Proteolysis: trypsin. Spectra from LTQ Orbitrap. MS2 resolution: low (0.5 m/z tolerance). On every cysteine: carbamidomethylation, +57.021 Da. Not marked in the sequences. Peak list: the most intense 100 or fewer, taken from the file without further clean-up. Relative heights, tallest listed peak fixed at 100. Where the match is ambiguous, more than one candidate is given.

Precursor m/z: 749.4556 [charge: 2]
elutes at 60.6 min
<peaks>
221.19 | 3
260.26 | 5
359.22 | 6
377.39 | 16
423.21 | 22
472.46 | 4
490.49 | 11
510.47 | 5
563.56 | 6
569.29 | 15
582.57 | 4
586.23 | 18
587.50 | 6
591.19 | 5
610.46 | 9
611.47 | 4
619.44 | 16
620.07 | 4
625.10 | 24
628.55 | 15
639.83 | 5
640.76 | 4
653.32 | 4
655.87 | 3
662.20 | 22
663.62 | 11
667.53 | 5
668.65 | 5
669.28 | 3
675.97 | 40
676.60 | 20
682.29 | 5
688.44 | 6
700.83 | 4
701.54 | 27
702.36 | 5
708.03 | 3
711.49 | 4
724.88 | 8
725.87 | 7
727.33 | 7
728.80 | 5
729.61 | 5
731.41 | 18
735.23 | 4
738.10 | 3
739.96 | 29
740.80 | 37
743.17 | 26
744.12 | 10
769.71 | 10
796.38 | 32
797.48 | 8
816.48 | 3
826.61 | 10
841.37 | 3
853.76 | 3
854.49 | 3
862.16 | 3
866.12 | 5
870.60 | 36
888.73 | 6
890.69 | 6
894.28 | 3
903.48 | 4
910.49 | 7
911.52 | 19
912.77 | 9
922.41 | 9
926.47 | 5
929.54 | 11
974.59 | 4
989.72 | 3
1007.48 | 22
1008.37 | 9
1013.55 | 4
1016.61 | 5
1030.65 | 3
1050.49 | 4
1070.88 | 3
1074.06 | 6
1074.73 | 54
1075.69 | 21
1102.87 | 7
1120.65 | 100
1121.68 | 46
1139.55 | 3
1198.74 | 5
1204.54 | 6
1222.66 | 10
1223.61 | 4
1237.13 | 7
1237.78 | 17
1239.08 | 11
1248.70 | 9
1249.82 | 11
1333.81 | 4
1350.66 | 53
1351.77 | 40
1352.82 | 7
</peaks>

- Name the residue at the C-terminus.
  Lysine, written K.

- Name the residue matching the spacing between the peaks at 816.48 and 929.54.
  Taking the difference yields 113.06, in agreement with leucine or isoleucine (L/I), residue mass 113.08.

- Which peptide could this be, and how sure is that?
  1. WLQSITSLPILVK (0.98)

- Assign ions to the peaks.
  359.22 is y3; 472.46 is y4; 569.29 is y5; 769.71 is y7; 870.60 is y8; 1198.74 is y11; 628.55 is b5; 816.48 is b7; 929.54 is b8; 1139.55 is b10; 610.46 is b5-H2O; 711.49 is b6-H2O; 911.52 is b8-H2O; 1333.81 is b12-H2O; 740.80 is p-H2O++

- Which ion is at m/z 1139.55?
  At m/z 1139.55: b10, corresponding to the first 10 residues (WLQSITSLPI), charge 1+.

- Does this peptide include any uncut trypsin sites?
  Zero missed sites.

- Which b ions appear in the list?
  b5, b7, b8 and b10.